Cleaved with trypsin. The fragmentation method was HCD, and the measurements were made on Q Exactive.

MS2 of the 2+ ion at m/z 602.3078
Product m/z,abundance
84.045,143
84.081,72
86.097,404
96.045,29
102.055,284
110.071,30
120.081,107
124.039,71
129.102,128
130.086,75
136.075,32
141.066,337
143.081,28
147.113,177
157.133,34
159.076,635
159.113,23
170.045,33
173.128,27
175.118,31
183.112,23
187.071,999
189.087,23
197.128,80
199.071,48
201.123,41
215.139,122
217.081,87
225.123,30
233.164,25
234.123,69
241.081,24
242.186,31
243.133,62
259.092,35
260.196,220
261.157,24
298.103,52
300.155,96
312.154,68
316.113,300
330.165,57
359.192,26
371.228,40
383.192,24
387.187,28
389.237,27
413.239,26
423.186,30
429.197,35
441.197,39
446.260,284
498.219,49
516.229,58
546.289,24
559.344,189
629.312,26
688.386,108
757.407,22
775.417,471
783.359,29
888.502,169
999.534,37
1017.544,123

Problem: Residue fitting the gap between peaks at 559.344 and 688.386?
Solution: The residue matching the gap of 129.042 is glutamate (E), residue mass 129.043.

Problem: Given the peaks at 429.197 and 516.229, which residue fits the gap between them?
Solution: The match is serine (S): gap 87.032, residue mass 87.032.

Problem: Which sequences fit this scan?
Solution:
1) GEELSEIGELK (prob. 99%)

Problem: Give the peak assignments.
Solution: 147.113 = y1+, 260.196 = y2+, 389.237 = y3+, 446.260 = y4+, 559.344 = y5+, 688.386 = y6+, 775.417 = y7+, 888.502 = y8+, 1017.544 = y9+, 187.071 = b2+, 316.113 = b3+, 429.197 = b4+, 516.229 = b5+, 129.102 = y1-H2O+, 130.086 = y1-NH3+, 242.186 = y2-H2O+, 371.228 = y3-H2O+, 757.407 = y7-H2O+, 999.534 = y9-H2O+, 298.103 = b3-H2O+, 498.219 = b5-H2O+, 159.076 = a2+, 173.128 = int LS-CO, 183.112 = int LS-H2O, 189.087 = int SE-CO, 199.071 = int SE-H2O, 201.123 = int LS, 215.139 = int EL-CO, 217.081 = int SE, 225.123 = int EL-H2O, 241.081 = int EE-H2O, 243.133 = int EL, 259.092 = int EE, 300.155 = int EIG, 312.154 = int ELS-H2O, 330.165 = int ELS, 387.187 = int SEIG, 413.239 = int IGEL, 84.045 = E-H2O immonium, 84.081 = K-NH3 immonium, 86.097 = L/I immonium, 102.055 = E immonium

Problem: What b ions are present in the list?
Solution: b2, b3, b4 and b5.